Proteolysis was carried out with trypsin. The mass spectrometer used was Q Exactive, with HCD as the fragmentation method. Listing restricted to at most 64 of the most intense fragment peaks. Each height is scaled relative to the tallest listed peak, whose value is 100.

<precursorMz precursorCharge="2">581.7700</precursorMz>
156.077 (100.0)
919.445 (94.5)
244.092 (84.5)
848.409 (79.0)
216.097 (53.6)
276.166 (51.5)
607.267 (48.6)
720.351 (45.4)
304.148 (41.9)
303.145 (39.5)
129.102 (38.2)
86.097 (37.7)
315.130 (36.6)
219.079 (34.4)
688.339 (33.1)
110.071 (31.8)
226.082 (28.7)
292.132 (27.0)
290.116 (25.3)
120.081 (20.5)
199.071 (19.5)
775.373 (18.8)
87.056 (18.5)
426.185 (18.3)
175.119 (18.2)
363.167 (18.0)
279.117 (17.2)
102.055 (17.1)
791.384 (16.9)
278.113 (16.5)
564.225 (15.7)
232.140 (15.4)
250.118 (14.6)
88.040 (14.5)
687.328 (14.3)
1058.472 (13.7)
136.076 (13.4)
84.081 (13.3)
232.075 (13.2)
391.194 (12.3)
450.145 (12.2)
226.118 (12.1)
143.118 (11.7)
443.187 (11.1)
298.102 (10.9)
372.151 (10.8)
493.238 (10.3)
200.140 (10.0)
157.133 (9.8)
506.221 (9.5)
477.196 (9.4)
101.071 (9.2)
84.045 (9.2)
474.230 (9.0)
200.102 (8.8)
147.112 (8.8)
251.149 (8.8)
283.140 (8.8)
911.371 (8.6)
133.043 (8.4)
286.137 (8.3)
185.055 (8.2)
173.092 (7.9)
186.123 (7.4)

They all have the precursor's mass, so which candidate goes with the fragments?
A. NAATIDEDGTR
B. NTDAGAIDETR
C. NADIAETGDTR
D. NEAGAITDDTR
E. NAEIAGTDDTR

D, that is, NEAGAITDDTR. Matches (b and y ions) = 2 for A, 4 for B, 3 for C, 13 for D and 7 for E.

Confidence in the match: 99%
Fragment assignments: imm. E-H2O = 84.045 | imm. L/I = 86.097 | a1 = 87.056 | imm. D = 88.040 | imm. E = 102.055 | y1 = 175.119 | int AGA = 200.102 | a2 = 216.097 | b2-H2O = 226.082 | b2 = 244.092 | y2 = 276.166 | b3-NH3 = 298.102 | b3 = 315.130 | b4 = 372.151 | y3 = 391.194 | b5 = 443.187 | y4 = 506.221 | y5 = 607.267 | y6 = 720.351 | y7 = 791.384 | y8 = 848.409 | y9 = 919.445